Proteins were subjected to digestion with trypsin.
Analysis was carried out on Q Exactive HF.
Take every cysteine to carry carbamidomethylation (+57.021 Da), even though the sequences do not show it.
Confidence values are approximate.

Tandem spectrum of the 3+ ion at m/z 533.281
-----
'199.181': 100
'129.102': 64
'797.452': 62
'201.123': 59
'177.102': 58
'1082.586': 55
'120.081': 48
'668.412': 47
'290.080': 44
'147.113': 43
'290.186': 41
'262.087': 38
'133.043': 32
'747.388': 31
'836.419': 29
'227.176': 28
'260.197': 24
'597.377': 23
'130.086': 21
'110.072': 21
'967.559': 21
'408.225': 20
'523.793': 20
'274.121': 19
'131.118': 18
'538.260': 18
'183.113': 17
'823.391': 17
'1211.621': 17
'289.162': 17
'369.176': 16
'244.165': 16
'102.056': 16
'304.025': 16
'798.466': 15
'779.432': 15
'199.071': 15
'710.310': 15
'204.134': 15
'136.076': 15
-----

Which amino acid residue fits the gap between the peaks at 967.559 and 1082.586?
Gap: 115.027 | Match: asparagine (N) with deamidation | Residue mass: 115.027

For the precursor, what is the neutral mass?
The calculation (m/z − 1.00728) × 3 returns 1596.821 Da.

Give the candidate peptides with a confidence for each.
* ILCEN[+0.9840]GIEASHILK - 99%

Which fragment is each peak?
a2 = 199.181, y1-H2O = 129.102, y7 = 797.452, y10 = 1082.586, y6 = 668.412, int. CE = 290.080, y1 = 147.113, y5-H2O++ = 290.186, int. CE-CO = 262.087, immonium C(cam) = 133.043, b2 = 227.176, y2 = 260.197, y5 = 597.377, y1-NH3 = 130.086, immonium H = 110.072, y9 = 967.559, int. LC = 274.121, y11 = 1211.621, immonium E = 102.056

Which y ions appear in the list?
y1, y2, y5, y6, y7, y9, y10 and y11.

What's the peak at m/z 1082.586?
The ion at m/z 1082.586 is y10, corresponding to the last 10 residues (NGIEASHILK), charge 1+.

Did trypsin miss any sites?
None present.

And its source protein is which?
Carbamoyl phosphate synthase large chain (carB, A0AAI8QGU9), residues 1138 to 1151.